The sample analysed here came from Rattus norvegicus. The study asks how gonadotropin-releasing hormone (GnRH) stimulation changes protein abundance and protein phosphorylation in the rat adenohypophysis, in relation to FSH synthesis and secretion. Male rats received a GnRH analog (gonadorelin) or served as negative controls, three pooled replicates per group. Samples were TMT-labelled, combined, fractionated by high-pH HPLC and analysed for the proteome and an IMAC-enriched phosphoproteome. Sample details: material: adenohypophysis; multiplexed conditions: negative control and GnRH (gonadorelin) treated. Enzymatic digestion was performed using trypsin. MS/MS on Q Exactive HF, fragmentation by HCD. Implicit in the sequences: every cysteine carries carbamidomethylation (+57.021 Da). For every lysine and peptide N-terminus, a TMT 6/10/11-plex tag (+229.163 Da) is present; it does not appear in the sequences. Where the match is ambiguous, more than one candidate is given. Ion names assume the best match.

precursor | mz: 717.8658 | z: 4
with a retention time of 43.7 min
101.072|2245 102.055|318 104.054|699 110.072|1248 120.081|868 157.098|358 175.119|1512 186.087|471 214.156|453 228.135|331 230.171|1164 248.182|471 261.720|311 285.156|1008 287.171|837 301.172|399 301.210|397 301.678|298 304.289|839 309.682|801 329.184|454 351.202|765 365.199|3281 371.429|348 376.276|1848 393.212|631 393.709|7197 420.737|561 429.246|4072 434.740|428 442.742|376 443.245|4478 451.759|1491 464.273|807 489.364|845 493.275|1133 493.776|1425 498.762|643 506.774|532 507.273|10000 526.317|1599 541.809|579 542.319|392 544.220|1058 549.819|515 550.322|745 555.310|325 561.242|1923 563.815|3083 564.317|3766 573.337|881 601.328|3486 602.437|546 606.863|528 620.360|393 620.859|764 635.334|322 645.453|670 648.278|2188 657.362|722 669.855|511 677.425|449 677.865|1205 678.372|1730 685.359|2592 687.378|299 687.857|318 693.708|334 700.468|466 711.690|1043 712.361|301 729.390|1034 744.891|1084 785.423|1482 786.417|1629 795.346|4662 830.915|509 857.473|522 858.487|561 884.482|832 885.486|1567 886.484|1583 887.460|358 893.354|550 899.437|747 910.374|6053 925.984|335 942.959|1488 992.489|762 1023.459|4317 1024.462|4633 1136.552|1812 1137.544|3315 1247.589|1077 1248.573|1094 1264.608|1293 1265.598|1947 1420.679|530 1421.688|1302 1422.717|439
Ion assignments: y1 = 175.119 | y12++ = 744.891 | y14++ = 830.915 | y15++ = 899.437 | y16++ = 942.959 | y17++ = 992.489 | b1 = 301.210 | b4 = 526.317 | b5 = 657.362 | b6 = 786.417 | b7 = 885.486 | b18+++ = 711.690 | imm(E) = 102.055 | imm(M) = 104.054 | imm(H) = 110.072 | cleaved tag = 230.171 | b7 isotope = 886.484
Ranked matches: {"APAGMQ[Deamidated]VVSHGDERPAWLMSETLR": 0.55, "APAGMQVVSHGDERPAWLMSETLR picked at isotope +1": 0.25}
Either deamidation, or the instrument picked a heavier isotope.
Measured neutral mass: 2867.434 Da